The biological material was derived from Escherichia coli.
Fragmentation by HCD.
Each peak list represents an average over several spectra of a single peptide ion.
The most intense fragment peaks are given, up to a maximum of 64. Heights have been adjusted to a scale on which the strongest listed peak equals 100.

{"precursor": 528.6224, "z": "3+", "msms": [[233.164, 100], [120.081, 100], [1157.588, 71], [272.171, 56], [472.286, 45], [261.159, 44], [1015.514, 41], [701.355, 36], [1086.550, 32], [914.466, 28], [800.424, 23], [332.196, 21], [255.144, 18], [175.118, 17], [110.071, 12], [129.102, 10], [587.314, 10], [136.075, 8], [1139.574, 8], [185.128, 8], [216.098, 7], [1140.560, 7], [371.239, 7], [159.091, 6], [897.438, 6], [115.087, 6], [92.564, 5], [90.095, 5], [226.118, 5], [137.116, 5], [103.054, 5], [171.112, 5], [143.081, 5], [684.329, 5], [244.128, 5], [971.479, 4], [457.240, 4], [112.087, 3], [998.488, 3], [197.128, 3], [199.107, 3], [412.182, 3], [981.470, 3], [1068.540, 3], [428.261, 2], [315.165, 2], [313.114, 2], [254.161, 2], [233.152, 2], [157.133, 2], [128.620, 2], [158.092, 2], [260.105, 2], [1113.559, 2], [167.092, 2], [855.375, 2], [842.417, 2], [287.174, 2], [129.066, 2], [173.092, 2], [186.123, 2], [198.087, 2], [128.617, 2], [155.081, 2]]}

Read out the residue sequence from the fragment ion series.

The 3+ precursor at m/z 528.6224 corresponds to a neutral mass of 1582.845 Da.

y ions in order from the C-terminus, measured from water plus a proton (19.018):
y1 175.118: +156.100 = R
y2 272.171: +97.053 = P
y3 371.239: +99.068 = V
y4 472.286: +101.047 = T
y5 587.314: +115.028 = D
y6 701.355: +114.041 = N
y7 800.424: +99.069 = V
y8 914.466: +114.042 = N
y9 1015.514: +101.048 = T
y10 1086.550: +71.036 = A
y11 1157.588: +71.038 = A
Difference between MH+ and the last y ion: 426.26 = an unresolved gap

What the steps support is (426.26 Da)AATNVNDTVPR; they leave the rest open.

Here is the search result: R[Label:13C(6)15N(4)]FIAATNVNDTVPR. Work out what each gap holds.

426.26 Da is R[Label:13C(6)15N(4)]FI, whose residues add up to 426.262.
Its calculated mass is 1582.846 Da, and the precursor gives 1582.845.

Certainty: confident
Fragment annotation:
112.087: imm R-NH3
115.087: internal AA-CO
120.081: imm F
143.081: internal AA
155.081: internal AT-H2O
157.133: internal IA-CO
158.092: y1-NH3
173.092: internal AT
175.118: y1
185.128: internal IA
186.123: y3²⁺
197.128: internal VP
198.087: internal TN-H2O
216.098: internal TN
226.118: internal AAT-H2O
233.164: internal FI-CO
244.128: internal AAT
254.161: y2-H2O
255.144: y2-NH3
261.159: internal FI
272.171: y2
315.165: internal TNV
332.196: internal FIA
371.239: y3
472.286: y4
587.314: y5
684.329: y6-NH3
701.355: y6
800.424: y7
897.438: y8-NH3
914.466: y8
998.488: y9-NH3
1015.514: y9
1068.540: y10-H2O
1086.550: y10
1139.574: y11-H2O
1140.560: y11-NH3
1157.588: y11